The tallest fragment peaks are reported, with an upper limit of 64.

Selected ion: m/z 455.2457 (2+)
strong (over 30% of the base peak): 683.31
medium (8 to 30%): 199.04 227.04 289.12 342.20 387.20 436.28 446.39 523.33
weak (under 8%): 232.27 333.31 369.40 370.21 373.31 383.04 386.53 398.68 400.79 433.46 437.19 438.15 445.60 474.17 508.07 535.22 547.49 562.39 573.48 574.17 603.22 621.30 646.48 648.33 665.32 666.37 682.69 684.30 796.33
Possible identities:
1. LLC(+57.02)SFGGR | strong
Mods: carbamidomethylation on C3
Elemental formula: C39H64N12O11S
Monoisotopic mass: 908.4538 Da
Precursor mass error: +25.3 ppm
Backbone bonds with an ion: 5 of 7
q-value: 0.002
Labelled peaks: 289.12 = y(3) +GGR; 436.28 = y(4) +F; 523.33 = y(5) +S; 683.31 = y(6) +C(+57.02); 342.20 = y(6)++; 796.33 = y(7) +L; 398.68 = y(7)++; 227.04 = b(2) +LL; 387.20 = b(3) +C(+57.02); 621.30 = b(5) +SF; 333.31 = y(6)-H2O++; 199.04 = a(2); 446.39 = precursor-H2O++; 437.19 = y(4) M+1; 684.30 = y(6) M+1

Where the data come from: Sample origin: Oryza sativa. Recorded for this sample: material: undifferentiated cultured cells; extract: tryptic digest; fraction: SCX fraction 5. Digestion: trypsin. Instrument: LTQ Orbitrap. MS2 resolution: low (0.5 m/z tolerance).